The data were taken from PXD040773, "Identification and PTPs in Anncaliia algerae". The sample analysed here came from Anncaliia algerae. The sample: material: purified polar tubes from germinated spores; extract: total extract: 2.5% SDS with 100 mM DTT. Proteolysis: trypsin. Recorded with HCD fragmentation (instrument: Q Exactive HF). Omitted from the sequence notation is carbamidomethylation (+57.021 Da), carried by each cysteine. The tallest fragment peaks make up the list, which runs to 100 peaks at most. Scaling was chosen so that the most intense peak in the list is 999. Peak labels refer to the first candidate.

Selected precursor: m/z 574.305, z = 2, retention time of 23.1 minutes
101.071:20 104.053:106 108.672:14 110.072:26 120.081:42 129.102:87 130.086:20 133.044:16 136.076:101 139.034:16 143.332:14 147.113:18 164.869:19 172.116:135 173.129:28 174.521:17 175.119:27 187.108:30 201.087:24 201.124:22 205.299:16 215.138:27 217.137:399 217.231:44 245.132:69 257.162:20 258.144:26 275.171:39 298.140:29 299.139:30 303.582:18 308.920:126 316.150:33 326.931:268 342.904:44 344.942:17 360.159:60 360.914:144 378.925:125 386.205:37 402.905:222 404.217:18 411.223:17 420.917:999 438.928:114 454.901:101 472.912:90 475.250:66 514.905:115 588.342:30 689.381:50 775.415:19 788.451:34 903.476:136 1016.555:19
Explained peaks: 217.137 a2 | 903.476 y8 | 104.053 Imm-M | 129.102 y1-H2O | 245.132 b2 | 475.250 y4 | 360.159 b3 | 689.381 y6 | 275.171 y2 | 386.205 y3-H2O | 788.451 y7 | 316.150 internal DVT | 588.342 y5 | 298.140 internal DVT-H2O | 258.144 y2-NH3 | 257.162 y2-H2O | 101.071 Imm-Q | 130.086 y1-NH3 | 1016.555 y9 | 404.217 y3 | 147.113 y1
Peptide candidates: {"MIDVTIAEQK": "99%"}
Bonds covered: 9 of 9
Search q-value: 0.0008
Source protein: Uncharacterized protein (H312_00433, A0A059F5D5)
Location: 265-274
Observed mass: 1146.595 Da